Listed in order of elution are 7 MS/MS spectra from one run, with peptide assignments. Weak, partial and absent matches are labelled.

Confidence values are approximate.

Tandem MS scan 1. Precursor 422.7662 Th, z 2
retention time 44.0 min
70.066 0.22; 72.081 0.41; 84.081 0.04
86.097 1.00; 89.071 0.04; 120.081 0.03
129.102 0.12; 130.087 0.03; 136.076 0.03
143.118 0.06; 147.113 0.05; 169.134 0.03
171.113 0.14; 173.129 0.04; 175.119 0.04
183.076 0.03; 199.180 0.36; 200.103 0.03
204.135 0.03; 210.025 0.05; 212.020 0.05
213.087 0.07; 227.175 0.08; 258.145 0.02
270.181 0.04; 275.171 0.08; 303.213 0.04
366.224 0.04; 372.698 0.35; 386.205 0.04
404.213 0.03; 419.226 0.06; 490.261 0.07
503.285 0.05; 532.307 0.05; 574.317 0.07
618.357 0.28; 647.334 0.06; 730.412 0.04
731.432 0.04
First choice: IISIDRK [90%]
Chemical formula: C37H69N11O11 | Species: Pseudomonas aeruginosa | Precursor neutral mass: 843.518 Da
Labelled peaks:
84.081	Imm-K-NH3
86.097	Imm-L/I
129.102	y(1)-H2O
130.087	y(1)-NH3
147.113	y(1)
199.180	a(2)
227.175	b(2)
303.213	y(2)
366.224	y(6)²⁺
618.357	y(5)
Probable second peptide in the scan: LGVAVEQK, charge 2, m/z 422.25; its peaks: b(2) 171.113, b(3) 270.181, y(2) 275.171, y(3) 404.213, y(4) 503.285, y(5) 574.317, y(7) 730.412

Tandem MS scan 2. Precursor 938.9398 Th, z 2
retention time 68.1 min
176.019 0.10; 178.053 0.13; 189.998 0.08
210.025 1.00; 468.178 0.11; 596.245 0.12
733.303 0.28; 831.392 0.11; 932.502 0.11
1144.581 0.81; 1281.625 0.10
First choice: SQHDQHPDAPAQAFATR [90%]
Chemical formula: C79H117N27O27 | Species: Pseudomonas aeruginosa | Precursor neutral mass: 1875.865 Da
Labelled peaks:
468.178	b(4)
596.245	b(5)
733.303	b(6)
831.392	y(15)²⁺
932.502	y(9)
1144.581	y(11)
1281.625	y(12)

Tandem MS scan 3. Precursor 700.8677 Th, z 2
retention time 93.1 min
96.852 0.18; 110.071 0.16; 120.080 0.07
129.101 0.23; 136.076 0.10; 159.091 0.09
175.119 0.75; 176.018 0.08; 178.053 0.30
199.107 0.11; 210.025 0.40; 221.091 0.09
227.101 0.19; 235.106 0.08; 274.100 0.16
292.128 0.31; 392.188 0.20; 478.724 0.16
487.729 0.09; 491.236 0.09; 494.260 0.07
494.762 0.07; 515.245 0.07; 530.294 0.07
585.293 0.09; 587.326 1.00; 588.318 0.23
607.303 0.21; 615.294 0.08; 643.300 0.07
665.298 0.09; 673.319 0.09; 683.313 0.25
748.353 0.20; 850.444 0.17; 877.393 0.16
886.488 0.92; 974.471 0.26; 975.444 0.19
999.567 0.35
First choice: GASGELWIGGAGVAR [90%]
Chemical formula: C61H97N19O19 | Species: Pseudomonas aeruginosa | Precursor neutral mass: 1399.721 Da
Labelled peaks:
159.091	Imm-W
175.119	y(1)
515.245	b(6)
587.326	y(7)
683.313	b(7)-H2O
886.488	y(9)
999.567	y(10)

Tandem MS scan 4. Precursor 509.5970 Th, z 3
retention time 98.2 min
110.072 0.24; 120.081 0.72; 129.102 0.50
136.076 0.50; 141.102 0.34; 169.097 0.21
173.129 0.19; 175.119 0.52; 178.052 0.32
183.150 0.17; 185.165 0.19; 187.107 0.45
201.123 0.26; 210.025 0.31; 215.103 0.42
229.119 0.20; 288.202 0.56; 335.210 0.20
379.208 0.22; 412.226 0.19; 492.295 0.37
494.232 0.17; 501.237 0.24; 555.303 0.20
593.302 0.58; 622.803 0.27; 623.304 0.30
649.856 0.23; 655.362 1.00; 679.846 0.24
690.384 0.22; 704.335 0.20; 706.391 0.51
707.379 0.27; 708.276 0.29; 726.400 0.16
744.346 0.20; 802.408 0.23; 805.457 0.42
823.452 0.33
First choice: GKFADGQPAYGIFR [90%]
Chemical formula: C71H103N19O19 | Species: Pseudomonas aeruginosa | Precursor neutral mass: 1525.769 Da
Labelled peaks:
120.081	Imm-F
136.076	Imm-Y
169.097	b(2)-NH3
175.119	y(1)
412.226	y(7)²⁺
492.295	y(4)
501.237	b(5)-H2O
655.362	y(5)
704.335	b(7)
726.400	y(6)
823.452	y(7)

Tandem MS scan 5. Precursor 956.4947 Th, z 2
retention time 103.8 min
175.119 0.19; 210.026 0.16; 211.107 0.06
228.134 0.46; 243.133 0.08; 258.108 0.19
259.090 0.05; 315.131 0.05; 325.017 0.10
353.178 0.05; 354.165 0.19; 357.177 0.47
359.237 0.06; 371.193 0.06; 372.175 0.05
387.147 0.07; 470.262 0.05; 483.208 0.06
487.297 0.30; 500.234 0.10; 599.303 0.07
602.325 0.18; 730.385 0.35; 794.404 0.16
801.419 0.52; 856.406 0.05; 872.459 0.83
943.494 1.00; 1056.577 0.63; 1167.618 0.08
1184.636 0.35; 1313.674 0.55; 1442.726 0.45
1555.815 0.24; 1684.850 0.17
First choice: VQELEEQLAAAQDQALR [99%]
Chemical formula: C80H134N24O30 | Species: Pseudomonas aeruginosa | Precursor neutral mass: 1910.975 Da
Labelled peaks:
175.119	y(1)
211.107	b(2)-NH3
228.134	b(2)
243.133	EL internal
258.108	QE internal
259.090	EE internal
315.131	AQD internal
354.165	ELE-H2O internal
357.177	b(3)
359.237	y(3)
371.193	QEL internal
372.175	ELE internal
387.147	EEQ internal
470.262	b(4)
487.297	y(4)
500.234	QELE internal
599.303	b(5)
602.325	y(5)
730.385	y(6)
801.419	y(7)
856.406	b(7)
872.459	y(8)
943.494	y(9)
1056.577	y(10)
1167.618	y(11)-NH3
1184.636	y(11)
1313.674	y(12)
1442.726	y(13)
1555.815	y(14)
1684.850	y(15)

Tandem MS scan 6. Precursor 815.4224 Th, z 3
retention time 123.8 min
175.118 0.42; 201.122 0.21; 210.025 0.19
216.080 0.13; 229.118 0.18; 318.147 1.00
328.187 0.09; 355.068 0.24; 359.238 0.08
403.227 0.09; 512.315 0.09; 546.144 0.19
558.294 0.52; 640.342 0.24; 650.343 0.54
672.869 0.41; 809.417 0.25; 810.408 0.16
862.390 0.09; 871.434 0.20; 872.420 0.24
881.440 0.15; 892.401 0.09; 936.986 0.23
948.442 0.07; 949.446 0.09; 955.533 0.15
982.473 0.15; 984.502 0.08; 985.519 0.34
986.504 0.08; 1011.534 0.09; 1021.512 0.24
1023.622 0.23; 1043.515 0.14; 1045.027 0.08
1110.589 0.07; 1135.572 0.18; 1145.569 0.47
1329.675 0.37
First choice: QAYREGRPIIDVALENTDLDR [60%]
Precursor neutral mass: 2443.245 Da
Labelled peaks:
175.118	y(1)
328.187	IDV internal
403.227	y(3)
650.343	b(11)²⁺
809.417	prec-H2O³⁺
862.390	y(7)
1021.512	b(18)²⁺
1135.572	b(20)²⁺
1145.569	y(10)

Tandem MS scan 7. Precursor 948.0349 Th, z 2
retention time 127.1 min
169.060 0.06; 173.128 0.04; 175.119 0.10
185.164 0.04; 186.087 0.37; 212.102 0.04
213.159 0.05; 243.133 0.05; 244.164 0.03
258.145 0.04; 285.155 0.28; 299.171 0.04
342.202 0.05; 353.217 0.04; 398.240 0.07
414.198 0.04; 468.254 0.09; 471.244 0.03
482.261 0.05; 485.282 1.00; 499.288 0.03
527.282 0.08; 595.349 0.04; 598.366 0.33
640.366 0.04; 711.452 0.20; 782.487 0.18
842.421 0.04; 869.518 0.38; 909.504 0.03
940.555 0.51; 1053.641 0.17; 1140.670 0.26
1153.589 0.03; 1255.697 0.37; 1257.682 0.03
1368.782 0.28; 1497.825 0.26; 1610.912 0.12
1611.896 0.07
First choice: GQVLELDSLASALLPNVR [99%]
Chemical formula: C83H143N23O27 | Species: Pseudomonas aeruginosa | Precursor neutral mass: 1894.055 Da
Labelled peaks:
169.060	b(2)-NH3
175.119	y(1)
185.164	VL-CO internal
186.087	b(2)
212.102	PN internal
213.159	VL internal
243.133	LE internal
285.155	b(3)
342.202	VLE internal
398.240	b(4)
468.254	y(4)-NH3
471.244	LELD internal
485.282	y(4)
499.288	a(5)
527.282	b(5)
598.366	y(5)
640.366	b(6)
711.452	y(6)
782.487	y(7)
842.421	b(8)
869.518	y(8)
940.555	y(9)
1053.641	y(10)
1140.670	y(11)
1255.697	y(12)
1368.782	y(13)
1497.825	y(14)
1610.912	y(15)

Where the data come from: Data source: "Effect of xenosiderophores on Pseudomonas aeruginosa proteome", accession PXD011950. organism=Pseudomonas aeruginosa PAO1. The study asks how Pseudomonas aeruginosa changes its proteome when it senses siderophores made by other microbes (xenosiderophores). PAO1 was grown under iron starvation with or without different xenosiderophores, and cell lysates were analysed by shotgun proteomics in biological triplicates. Recorded for this sample: strain: PAO1; material: cell lysate; medium: iron-starvation medium. Digestion enzyme: trypsin. Run on Q Exactive.